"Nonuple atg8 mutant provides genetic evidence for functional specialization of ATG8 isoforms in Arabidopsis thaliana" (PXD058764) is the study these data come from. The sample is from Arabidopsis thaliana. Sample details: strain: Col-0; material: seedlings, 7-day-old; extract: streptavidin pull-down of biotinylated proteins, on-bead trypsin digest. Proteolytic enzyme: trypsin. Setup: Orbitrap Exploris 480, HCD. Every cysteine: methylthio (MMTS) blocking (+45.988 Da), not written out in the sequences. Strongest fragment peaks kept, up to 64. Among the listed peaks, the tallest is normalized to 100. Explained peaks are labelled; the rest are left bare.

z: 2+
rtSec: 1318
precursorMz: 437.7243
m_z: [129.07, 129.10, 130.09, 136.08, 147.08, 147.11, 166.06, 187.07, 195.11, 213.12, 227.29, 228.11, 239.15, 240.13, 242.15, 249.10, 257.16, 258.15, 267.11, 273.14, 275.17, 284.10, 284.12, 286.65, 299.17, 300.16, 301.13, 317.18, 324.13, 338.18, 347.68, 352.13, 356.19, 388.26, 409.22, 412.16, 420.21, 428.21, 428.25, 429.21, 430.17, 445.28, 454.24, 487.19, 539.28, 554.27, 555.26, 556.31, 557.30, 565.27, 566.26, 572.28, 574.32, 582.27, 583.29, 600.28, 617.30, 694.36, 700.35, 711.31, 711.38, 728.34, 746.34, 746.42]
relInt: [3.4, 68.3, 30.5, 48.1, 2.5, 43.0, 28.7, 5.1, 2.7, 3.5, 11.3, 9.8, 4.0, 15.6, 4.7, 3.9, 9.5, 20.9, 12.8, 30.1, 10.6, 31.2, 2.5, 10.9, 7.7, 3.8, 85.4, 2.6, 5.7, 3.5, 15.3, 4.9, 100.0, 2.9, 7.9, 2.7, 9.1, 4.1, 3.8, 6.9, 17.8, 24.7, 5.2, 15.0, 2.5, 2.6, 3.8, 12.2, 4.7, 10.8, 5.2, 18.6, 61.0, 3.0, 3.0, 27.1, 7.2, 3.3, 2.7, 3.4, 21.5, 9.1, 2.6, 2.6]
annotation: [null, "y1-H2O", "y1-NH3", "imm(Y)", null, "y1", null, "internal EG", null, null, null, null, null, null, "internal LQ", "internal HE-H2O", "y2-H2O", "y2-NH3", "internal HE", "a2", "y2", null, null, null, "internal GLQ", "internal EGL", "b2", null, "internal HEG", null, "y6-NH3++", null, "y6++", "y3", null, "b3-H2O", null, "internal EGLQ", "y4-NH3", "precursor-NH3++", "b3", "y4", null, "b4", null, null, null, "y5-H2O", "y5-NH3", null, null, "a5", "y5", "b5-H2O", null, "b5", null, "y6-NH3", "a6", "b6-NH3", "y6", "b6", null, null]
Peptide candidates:
1. YHEGLQK | almost certain
Modifications: none; Matched intensity: 79%; Bonds covered: 6 of 6; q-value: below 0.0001; Precursor neutral mass: 873.434 Da; Order not shown by the fragments: none